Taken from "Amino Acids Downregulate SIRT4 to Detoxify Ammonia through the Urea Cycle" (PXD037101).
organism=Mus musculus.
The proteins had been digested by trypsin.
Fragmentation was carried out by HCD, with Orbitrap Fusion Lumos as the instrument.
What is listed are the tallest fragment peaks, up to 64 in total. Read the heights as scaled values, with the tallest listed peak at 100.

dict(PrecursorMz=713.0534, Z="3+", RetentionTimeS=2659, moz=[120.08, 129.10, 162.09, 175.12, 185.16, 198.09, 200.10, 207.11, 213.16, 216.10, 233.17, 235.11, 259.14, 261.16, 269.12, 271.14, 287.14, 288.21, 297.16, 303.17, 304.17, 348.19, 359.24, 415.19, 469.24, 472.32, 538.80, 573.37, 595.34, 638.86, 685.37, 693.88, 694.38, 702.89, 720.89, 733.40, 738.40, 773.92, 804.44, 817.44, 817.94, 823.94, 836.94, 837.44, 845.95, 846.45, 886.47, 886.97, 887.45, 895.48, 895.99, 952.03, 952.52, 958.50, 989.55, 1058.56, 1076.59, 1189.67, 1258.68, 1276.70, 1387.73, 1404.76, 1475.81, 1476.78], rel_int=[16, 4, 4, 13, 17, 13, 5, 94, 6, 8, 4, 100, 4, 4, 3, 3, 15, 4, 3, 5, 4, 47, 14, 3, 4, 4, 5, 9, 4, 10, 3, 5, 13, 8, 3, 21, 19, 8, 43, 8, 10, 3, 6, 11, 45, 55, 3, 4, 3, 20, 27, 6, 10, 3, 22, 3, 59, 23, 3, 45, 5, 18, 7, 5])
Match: SFLVGSAAQSLSK[Carbamidomethyl]AC[Carbamidomethyl]TIAIR - 90%
PTMs: carbamidomethylation on K13 and carbamidomethylation on C15
Monoisotopic mass: 2136.1361 Da
Mass error: +1.1 ppm
Bond coverage: 17 of 19
Observed mass: 2136.138 Da
Order not fixed by the main ion series: S1-F2, A8-Q9
Identified fragments: immonium F 120.08; y1 175.12; int. LV-CO 185.16; int. QS-H2O 198.09; int. AQ 200.10; a2 207.11; int. LV 213.16; int. QS 216.10; int. FL-CO 233.17; b2 235.11; int. FL 261.16; int. AQS-H2O 269.12; int. AAQ 271.14; int. AQS 287.14; y2 288.21; b3 348.19; y3 359.24; y4 472.32; y9^2+ 538.80; y5 573.37; y10^2+ 595.34; y11^2+ 638.86; b14-H2O^2+ 693.88; b14^2+ 702.89; y6 733.40; y13^2+ 738.40; y14^2+ 773.92; y7 804.44; y15^2+ 817.44; y15^2+ M+1 817.94; y16-H2O^2+ 836.94; y16-NH3^2+ 837.44; y16^2+ 845.95; y16^2+ M+1 846.45; y17-H2O^2+ 886.47; y17-NH3^2+ 886.97; y17^2+ 895.48; y17^2+ M+1 895.99; y18^2+ 952.03; y18^2+ M+1 952.52; y8 989.55; y9-H2O 1058.56; y9 1076.59; y10 1189.67; y11-H2O 1258.68; y11 1276.70; b14-NH3 1387.73; b14 1404.76; y13 1475.81